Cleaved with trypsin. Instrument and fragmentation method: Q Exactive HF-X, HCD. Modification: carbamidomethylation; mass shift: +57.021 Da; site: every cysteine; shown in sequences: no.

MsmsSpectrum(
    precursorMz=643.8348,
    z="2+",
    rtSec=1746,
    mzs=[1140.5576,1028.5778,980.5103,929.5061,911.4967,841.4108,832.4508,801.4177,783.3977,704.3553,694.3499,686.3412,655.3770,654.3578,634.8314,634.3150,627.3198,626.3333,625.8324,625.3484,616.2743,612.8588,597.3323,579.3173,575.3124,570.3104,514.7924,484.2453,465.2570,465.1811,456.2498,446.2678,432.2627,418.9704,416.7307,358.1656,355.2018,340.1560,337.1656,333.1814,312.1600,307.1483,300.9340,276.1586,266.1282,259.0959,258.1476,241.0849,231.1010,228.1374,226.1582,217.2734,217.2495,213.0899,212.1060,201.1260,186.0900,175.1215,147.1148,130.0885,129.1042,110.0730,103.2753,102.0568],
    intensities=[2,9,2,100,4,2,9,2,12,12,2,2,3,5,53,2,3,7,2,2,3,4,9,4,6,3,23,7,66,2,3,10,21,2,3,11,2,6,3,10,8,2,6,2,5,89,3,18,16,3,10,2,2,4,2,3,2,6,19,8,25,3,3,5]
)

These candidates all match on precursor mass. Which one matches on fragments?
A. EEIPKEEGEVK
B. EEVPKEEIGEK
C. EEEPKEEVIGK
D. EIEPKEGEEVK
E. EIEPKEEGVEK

Which one? B, EEVPKEEIGEK.

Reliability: 99%
Labelled peaks:
* 929.5061 = y8
* 259.0959 = b2
* 465.2570 = y8^2
* 634.8314 = precursor-H2O^2
* 129.1042 = y1-H2O
* 514.7924 = y9^2
* 147.1148 = y1
* 241.0849 = b2-H2O
* 231.1010 = a2
* 704.3553 = y6
* 358.1656 = b3
* 333.1814 = y3
* 226.1582 = int(PK)
* 446.2678 = y4
* 597.3323 = int(PKEEI)
* 1028.5778 = y9
* 832.4508 = y7
* 130.0885 = y1-NH3
* 484.2453 = int(PKEE)
* 340.1560 = b3-H2O
* 575.3124 = y5
* 102.0568 = a1
* 654.3578 = int(PKEEIG)
* 579.3173 = y10^2
* 911.4967 = y8-H2O
* 416.7307 = y7^2
* 456.2498 = y8-H2O^2
* 570.3104 = y10-H2O^2
* 258.1476 = y2-H2O
* 1140.5576 = b10
* 276.1586 = y2
* 841.4108 = b7
* 355.2018 = int(PKE)
* 694.3499 = b6-H2O
* 686.3412 = y6-H2O